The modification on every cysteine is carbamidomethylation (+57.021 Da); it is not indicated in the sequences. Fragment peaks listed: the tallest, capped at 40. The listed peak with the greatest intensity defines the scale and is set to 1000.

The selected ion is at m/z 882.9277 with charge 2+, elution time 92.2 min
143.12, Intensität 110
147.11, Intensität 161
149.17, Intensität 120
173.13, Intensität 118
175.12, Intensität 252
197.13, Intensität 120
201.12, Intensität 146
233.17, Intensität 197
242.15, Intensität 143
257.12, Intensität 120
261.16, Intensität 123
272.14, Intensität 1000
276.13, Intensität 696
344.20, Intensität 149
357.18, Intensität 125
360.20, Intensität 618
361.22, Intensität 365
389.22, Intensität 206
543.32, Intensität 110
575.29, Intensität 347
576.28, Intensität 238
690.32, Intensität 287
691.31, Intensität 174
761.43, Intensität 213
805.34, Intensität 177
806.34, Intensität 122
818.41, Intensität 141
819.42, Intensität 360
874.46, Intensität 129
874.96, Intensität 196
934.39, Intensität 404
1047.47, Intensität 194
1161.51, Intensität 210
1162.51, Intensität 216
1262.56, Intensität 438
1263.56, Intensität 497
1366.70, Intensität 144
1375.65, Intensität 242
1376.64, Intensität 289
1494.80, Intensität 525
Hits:
* AGFILTNIEDDTNGAGR selected as M+1 80%
* AGFILTN(+0.98)IEDDTNGAGR 5%
Either deamidation, or the instrument picked a heavier isotope.
Protein match: Methyltransferase domain protein (HMPREF0397_1776, D5REZ1)
Location: 217-233
Organism: Fusobacterium nucleatum
Peak labels under the best match:
y1	175.12
y4	360.20
y6	575.29
y7	690.32
y8	805.34
y9	934.39
y10	1047.47
y11	1161.51
y12	1262.56
y13	1375.65
b3	276.13
b4	389.22
a4	361.22
internal-FI-CO	233.17
internal-FI	261.16
internal-NIE	357.18
y11 isotope	1162.51
y12 isotope	1263.56
y13 isotope	1376.64

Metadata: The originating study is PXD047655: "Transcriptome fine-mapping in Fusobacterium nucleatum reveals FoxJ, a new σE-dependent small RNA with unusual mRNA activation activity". The sample under study is from Fusobacterium nucleatum subsp. nucleatum ATCC 23726. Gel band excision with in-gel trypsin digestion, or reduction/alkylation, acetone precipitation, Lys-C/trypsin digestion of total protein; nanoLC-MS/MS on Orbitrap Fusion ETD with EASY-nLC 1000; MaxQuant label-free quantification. Protease used: trypsin. Setup: Orbitrap Fusion, HCD.